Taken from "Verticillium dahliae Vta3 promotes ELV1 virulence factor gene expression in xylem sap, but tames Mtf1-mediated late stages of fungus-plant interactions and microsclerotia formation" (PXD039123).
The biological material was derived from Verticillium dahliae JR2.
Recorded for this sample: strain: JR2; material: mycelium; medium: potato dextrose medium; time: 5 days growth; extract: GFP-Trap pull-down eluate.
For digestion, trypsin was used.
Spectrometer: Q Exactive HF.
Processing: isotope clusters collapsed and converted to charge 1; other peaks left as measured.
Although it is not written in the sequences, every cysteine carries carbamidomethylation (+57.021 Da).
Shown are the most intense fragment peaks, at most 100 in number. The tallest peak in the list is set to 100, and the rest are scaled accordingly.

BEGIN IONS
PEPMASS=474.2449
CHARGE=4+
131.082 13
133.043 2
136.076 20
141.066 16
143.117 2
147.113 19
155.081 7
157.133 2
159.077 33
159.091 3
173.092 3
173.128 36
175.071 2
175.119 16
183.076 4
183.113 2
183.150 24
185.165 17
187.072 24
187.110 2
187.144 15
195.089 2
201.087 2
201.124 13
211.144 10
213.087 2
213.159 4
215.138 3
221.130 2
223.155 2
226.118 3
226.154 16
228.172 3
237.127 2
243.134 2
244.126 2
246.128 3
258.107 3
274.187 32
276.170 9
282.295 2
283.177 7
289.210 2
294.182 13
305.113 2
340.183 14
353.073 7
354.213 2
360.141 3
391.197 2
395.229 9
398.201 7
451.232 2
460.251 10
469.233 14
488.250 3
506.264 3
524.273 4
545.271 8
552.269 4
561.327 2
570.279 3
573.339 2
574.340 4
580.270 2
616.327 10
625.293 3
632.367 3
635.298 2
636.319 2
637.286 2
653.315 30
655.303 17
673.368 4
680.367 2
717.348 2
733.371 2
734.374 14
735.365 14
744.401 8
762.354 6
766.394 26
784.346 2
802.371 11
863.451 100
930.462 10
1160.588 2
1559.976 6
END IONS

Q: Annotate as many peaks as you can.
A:
- y1 +K, 147.113
- y2 +F, 294.182
- y3 +T, 395.229
- y4 +E, 524.273
- y5 +E, 653.315
- y6 +L, 766.394
- y7 +P, 863.451
- b2 +TG, 159.077
- y2-H2O, 276.170
- y4-H2O, 506.264
- b2-H2O, 141.066
- a2, 131.082
- int AGP, 226.118
- int GEA, 258.107
- int GPK, 283.177
- int AGPK, 354.213
- int EET, 360.141
- int KDF, 391.197
- int GPKD, 398.201
- int PLEE, 469.233
- int PKDF, 488.250
- int PLEET, 570.279
- int PLEETF, 717.348

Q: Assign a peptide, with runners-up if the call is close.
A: TGEAGPKDFKPLEETFK, probability 99%

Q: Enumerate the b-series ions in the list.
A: b2.

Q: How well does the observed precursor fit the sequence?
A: Calculation gives m/z 474.2453, hence an error of -0.8 ppm.

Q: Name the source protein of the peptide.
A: Nitroreductase domain-containing protein (BJF96_g9253, A0A2J8DG38), residues 185 to 201.